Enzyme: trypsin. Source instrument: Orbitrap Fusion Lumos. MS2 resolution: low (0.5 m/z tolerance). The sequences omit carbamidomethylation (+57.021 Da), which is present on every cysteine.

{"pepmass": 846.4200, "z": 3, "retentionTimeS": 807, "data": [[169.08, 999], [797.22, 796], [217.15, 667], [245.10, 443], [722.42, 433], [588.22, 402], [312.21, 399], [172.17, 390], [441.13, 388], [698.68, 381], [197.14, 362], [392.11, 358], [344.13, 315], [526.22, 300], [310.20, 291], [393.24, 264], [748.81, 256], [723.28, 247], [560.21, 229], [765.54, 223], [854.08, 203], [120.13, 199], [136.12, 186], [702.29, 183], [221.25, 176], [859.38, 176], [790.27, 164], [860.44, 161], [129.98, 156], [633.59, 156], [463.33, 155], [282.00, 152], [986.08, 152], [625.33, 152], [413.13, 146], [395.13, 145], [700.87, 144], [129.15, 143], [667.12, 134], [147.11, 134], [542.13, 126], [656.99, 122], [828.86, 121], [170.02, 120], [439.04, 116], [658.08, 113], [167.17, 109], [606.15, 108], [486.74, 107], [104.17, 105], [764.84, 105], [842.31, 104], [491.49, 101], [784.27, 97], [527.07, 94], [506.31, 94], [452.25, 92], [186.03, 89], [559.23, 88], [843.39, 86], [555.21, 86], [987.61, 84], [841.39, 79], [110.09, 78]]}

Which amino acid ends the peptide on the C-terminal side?
K = lysine.

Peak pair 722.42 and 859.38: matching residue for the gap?
Between the peaks lies a gap of 136.96, matching histidine (H), for which the residue mass is 137.06.

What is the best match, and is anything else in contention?
MLPVDEFLPVM[+15.9949]FDKHPVSEYK
Reliability: high

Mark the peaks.
110.09 -> imm. H; 120.13 -> imm. F; 136.12 -> imm. Y; 147.11 -> y1; 217.15 -> a2; 245.10 -> b2; 310.20 -> y2; 441.13 -> b4; 526.22 -> y4; 527.07 -> y4 isotope; 625.33 -> y5; 698.68 -> y11++; 722.42 -> y6; 723.28 -> y6 isotope; 748.81 -> y12++; 797.22 -> y13++; 841.39 -> y7-H2O; 859.38 -> y7; 987.61 -> y8

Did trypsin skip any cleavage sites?
The missed-cleavage count is 1, with no cut after K14.